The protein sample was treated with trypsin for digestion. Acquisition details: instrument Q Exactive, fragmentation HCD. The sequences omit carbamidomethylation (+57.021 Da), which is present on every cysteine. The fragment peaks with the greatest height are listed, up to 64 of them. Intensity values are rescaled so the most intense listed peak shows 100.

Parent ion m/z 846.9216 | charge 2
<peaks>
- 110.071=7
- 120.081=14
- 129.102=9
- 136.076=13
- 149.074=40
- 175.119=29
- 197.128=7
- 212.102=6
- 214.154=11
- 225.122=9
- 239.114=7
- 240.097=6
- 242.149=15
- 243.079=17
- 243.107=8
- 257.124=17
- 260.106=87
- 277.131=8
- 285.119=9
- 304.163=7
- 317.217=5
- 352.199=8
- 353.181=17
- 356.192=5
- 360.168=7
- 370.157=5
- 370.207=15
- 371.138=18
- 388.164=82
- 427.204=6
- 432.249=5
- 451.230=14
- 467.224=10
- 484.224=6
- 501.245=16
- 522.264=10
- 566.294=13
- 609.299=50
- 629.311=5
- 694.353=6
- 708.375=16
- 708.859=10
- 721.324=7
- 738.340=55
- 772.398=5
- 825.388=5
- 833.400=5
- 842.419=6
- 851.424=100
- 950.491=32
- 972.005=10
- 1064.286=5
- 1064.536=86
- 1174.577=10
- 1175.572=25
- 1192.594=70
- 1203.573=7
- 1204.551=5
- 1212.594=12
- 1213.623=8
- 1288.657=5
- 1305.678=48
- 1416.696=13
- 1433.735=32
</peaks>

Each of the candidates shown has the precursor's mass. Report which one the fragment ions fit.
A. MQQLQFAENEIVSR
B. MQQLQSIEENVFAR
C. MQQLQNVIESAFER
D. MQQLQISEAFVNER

Choose C, MQQLQNVIESAFER. Matched b and y ions stand at 9 for A, 9 for B, 17 for C and 10 for D.

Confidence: 99%
Assignments: 120.081 imm F, 175.119 y_1, 214.154 int QL-28, 242.149 int QL, 243.079 b_2-17, 243.107 int QN, 257.124 int QQ, 260.106 b_2, 304.163 y_2, 356.192 int LQN, 360.168 a_3, 370.157 b_3-18, 370.207 int QQL, 371.138 b_3-17, 388.164 b_3, 451.230 y_3, 484.224 b_4-17, 501.245 b_4, 522.264 y_4, 609.299 y_5, 629.311 b_5, 708.859 y_12-17^2, 738.340 y_6, 772.398 y_13-18^2, 825.388 b_7-17, 842.419 b_7, 851.424 y_7, 950.491 y_8, 1064.536 y_9, 1174.577 y_10-18, 1175.572 y_10-17, 1192.594 y_10, 1288.657 y_11-17, 1305.678 y_11, 1433.735 y_12